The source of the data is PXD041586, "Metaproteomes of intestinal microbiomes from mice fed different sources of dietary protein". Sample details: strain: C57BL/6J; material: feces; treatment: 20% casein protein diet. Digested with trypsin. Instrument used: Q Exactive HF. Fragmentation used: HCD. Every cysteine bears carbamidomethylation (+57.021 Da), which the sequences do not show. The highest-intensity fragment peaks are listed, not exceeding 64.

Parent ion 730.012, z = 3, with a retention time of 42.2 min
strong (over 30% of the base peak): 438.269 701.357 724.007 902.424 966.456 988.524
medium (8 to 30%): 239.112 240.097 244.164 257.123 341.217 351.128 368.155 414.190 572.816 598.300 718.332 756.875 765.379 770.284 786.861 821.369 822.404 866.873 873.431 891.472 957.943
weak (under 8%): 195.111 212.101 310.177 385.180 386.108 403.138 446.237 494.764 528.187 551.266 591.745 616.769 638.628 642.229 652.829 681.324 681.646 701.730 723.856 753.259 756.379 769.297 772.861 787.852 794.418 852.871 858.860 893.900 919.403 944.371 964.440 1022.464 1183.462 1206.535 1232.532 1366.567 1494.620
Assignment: QQQCNQPCRPPPVCPPPK
Posterior probability: 0.99
Competing matches: none in contention
Calculated monoisotopic mass: 2187.0136 Da
Share of listed intensity explained: 81%
Cleavages seen: 14 of 17
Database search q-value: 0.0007
From protein: Small proline-rich protein 2A1 (Sprr2a1, Q9CQK8)
Residues whose order the peaks leave open: P12-V13, P17-K18
Peak annotations:
y(2)	244.164
y(3)	341.217
y(4)	438.269
y(5)	598.300
y(7)	794.418
y(8)	891.472
y(8)²⁺	446.237
y(9)	988.524
y(9)²⁺	494.764
y(10)²⁺	572.816
y(11)²⁺	652.829
y(12)²⁺	701.357
y(13)²⁺	765.379
y(14)²⁺	822.404
y(15)²⁺	902.424
y(16)²⁺	966.456
b(2)	257.123
b(3)	385.180
y(13)-NH3²⁺	756.875
y(15)-NH3²⁺	893.900
y(16)-NH3²⁺	957.943
b(2)-H2O	239.112
b(2)-NH3	240.097
b(3)-NH3	368.155
b(4)-NH3	528.187
b(5)-NH3	642.229
b(6)-H2O	769.297
b(6)-NH3	770.284
b(9)-NH3	1183.462
b(9)-H2O²⁺	591.745
b(13)-H2O²⁺	786.861
b(14)-H2O²⁺	866.873
precursor-H2O³⁺	724.007
int PP	195.111
int QCN	403.138
int PCR	414.190
int PPPVC	551.266